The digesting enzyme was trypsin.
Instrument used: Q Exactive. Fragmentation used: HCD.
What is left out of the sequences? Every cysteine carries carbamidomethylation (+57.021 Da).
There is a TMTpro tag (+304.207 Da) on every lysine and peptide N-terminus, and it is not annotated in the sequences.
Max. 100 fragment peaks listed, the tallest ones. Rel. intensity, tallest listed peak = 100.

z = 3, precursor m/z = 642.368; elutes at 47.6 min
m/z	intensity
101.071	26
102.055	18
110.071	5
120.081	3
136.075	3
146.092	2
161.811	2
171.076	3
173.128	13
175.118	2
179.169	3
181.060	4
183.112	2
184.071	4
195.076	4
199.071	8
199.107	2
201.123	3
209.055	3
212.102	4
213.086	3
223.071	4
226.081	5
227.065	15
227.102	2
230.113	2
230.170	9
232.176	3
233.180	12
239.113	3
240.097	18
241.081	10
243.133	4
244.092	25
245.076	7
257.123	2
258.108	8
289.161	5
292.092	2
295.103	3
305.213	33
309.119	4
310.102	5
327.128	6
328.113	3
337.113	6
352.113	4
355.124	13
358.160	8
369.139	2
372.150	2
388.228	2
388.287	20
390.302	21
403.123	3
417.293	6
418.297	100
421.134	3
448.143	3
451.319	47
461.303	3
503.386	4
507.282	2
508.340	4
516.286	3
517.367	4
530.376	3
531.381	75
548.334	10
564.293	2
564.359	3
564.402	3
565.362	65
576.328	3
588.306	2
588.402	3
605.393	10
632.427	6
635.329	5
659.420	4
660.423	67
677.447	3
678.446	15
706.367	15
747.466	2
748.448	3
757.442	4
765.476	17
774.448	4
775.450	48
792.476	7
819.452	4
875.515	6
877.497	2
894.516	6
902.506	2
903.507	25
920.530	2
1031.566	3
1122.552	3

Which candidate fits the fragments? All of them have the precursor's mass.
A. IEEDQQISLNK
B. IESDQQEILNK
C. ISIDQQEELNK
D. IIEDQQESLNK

Select D (IIEDQQESLNK).

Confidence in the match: 99%
Assigned peaks:
Imm-Q 101.07
Imm-E 102.06
SL-CO internal 173.13
SL-H2O internal 183.11
SL internal 201.12
ED-H2O internal 227.07
QE-CO internal 230.11
QE-H2O internal 240.10
IE internal 243.13
DQ internal 244.09
ED internal 245.08
QQ internal 257.12
QE internal 258.11
cleaved tag 305.21
IED internal 358.16
DQQ internal 372.15
a1 390.30
b1 418.30
y1 451.32
a2 503.39
b2 531.38
y2-NH3 548.33
y2 565.36
a3 632.43
b3 660.42
y3 678.45
y4-H2O 747.47
y4-NH3 748.45
b4-H2O 757.44
y4 765.48
b4 775.45
a5 875.52
y5-NH3 877.50
y5 894.52
b5 903.51
b6 1031.57